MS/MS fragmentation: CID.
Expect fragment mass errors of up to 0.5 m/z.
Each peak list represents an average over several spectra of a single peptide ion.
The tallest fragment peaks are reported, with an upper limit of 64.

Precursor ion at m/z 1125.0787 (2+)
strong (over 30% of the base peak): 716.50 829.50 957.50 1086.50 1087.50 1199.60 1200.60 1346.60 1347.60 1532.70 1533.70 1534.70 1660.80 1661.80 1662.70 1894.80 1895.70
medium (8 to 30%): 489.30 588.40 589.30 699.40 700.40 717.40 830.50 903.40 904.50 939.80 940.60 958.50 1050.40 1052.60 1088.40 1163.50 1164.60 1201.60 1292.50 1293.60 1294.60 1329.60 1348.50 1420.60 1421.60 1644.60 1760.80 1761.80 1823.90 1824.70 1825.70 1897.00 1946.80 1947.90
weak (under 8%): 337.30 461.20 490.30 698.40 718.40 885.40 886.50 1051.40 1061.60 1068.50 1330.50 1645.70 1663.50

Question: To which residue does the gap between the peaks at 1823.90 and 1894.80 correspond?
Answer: The distance between the peaks is 70.90, which fits the residue mass of alanine (A), 71.04.

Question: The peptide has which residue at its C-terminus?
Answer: The residue is arginine (R).

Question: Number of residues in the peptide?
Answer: Peptide length = 18 residues.

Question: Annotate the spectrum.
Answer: y4 (489.30) | y5 (588.40) | y6 (716.50) | y7 (829.50) | y8 (957.50) | y9 (1086.50) | y10 (1199.60) | y11 (1346.60) | y12 (1532.70) | y13 (1660.80) | y14 (1823.90) | y15 (1894.80) | b5 (589.30) | b7 (903.40) | b8 (1050.40) | b9 (1163.50) | b10 (1292.50) | b11 (1420.60) | b12 (1533.70) | b13 (1661.80) | b14 (1760.80) | b15 (1946.80) | y6-H2O (698.40) | y9-H2O (1068.50) | y11-NH3 (1329.60) | b3-H2O (337.30) | b6-NH3 (700.40) | b7-H2O (885.40) | b7-NH3 (886.50) | y6-NH3 or b6-H2O (699.40) | y4+i (490.30) | y7+i (830.50) | b7+i (904.50) | y8+i (958.50) | b8+i (1051.40) | y9+i (1087.50) | b9+i (1164.60) | y10+i (1200.60) | y11-NH3+i (1330.50) | y11+i (1347.60) | b11+i (1421.60) | b12+i (1534.70) | b13+i (1662.70) | b14+i (1761.80) | y15+i (1895.70) | b15+i (1947.90)

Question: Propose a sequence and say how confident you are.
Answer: {"KPEAYQWFLEQIQVWGAR": 0.99}

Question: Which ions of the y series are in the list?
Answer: y4, y5, y6, y7, y8, y9, y10, y11, y12, y13, y14 and y15.

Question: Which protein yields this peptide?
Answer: T-protein (tyrA, P07023), residues 219 to 236.

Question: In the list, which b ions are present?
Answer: b5, b7, b8, b9, b10, b11, b12, b13, b14 and b15.

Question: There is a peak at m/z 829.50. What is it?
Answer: Assignment for m/z 829.50: y7, i.e. the last 7 residues (IQVWGAR), charge 1+.